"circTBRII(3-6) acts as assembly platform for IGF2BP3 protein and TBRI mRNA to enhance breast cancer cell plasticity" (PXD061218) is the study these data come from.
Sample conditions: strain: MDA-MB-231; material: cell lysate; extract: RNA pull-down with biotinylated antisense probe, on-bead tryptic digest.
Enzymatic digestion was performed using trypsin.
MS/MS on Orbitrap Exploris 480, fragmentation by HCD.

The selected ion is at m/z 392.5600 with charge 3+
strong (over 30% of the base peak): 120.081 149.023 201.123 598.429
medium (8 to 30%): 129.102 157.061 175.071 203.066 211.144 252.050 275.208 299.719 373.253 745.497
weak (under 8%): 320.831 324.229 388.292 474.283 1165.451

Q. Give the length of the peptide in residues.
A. Residues: 10.

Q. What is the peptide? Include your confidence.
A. DLSDFPLIKK, probability 0.99

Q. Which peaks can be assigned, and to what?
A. a2 = 201.12, F immonium = 120.08, y5 = 598.43, y1-H2O = 129.10, internal-SD = 203.07, y5^2+ = 299.72, internal-PL = 211.14, y2 = 275.21, y6 = 745.50, internal-SD-CO = 175.07, y6^2+ = 373.25, y3 = 388.29, internal-PLI = 324.23, y8^2+ = 474.28

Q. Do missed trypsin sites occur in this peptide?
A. 1 in total, after K9.

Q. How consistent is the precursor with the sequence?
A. Expected m/z 392.5605; deviation -1.4 ppm.

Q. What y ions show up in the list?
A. y2, y3, y5, y6 and y8.